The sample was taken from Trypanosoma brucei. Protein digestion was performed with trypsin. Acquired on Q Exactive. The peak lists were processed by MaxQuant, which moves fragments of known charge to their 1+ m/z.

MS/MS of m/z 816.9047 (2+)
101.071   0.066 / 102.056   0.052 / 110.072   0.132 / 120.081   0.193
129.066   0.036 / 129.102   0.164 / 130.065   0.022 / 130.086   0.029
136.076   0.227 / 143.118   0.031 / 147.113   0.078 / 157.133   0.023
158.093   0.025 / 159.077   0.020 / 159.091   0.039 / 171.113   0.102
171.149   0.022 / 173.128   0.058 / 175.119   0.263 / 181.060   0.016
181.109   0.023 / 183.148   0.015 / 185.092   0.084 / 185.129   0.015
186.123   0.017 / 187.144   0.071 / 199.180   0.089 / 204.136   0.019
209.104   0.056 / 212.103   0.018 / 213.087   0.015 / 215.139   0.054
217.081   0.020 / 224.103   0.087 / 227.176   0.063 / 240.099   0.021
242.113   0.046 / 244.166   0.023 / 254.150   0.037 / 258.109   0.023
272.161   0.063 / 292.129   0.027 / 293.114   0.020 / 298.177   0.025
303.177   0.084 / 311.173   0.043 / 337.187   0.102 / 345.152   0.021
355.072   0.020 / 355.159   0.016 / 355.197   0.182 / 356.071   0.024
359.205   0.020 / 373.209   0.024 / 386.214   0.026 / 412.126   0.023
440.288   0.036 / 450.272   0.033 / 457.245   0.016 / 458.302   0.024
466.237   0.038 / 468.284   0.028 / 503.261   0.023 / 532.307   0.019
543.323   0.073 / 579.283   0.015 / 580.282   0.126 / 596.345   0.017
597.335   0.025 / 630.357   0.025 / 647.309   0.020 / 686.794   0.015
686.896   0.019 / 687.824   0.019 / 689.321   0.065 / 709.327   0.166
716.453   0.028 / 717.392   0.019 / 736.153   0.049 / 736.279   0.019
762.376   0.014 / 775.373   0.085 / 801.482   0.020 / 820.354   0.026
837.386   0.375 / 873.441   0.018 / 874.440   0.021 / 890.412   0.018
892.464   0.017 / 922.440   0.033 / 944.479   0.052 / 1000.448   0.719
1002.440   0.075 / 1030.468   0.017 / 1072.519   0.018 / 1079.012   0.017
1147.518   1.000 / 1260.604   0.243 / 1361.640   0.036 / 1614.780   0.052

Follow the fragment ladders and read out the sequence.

The precursor is at m/z 816.9047, its charge is 2+, and its neutral mass is 1631.795 Da.

The y series goes from the C-terminus, and its starting value is water plus a proton (19.018):
y1 175.119: +156.101 = R
y2 303.177: +128.058 = Q
y3 466.237: +163.060 = Y
y4 580.282: +114.045 = N
y5 709.327: +129.045 = E
y6 837.386: +128.059 = Q
y7 1000.448: +163.062 = Y
y8 1147.518: +147.070 = F
y9 1260.604: +113.086 = L/I
y10 1361.640: +101.036 = T
Between the last y ion and the whole peptide (MH+): 271.16 = a gap that this step does not resolve

b ladder, read from the N-terminal end, beginning with a proton (1.007):
b2 171.113: +170.106 = tentatively A + V, or G + L/I, order unknown
b3 272.161: +101.048 = T
b4 373.209: +101.048 = T

Together the steps give (170.106 Da)TTLFYQENYQR, with each open stretch written as its mass. I and L are not distinguished.

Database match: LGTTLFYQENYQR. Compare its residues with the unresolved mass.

170.106 = LG (calculated 170.106)
Peptide mass: 1631.794 Da (calculated).

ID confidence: 0.99
Fragment ions:
y8	1147.518
y7	1000.448
y6	837.386
y1	175.119
y9	1260.604
imm. Y	136.076
imm. F	120.081
b4-H2O	355.197
y5	709.327
y4	580.282
b2	171.113
y2	303.177
int(TL-CO)	187.144
imm. Q	101.071
b3	272.161
int(TL)	215.139
imm. E	102.056
y3	466.237
b3-H2O	254.150
y10	1361.640
a2	143.118
b5-H2O	468.284
int(YQ)	292.129
y6-NH3	820.354
y1-NH3	158.093
b4	373.209
int(QE)	258.109
a3	244.166
int(QE-H2O)	240.099
int(GT)	159.077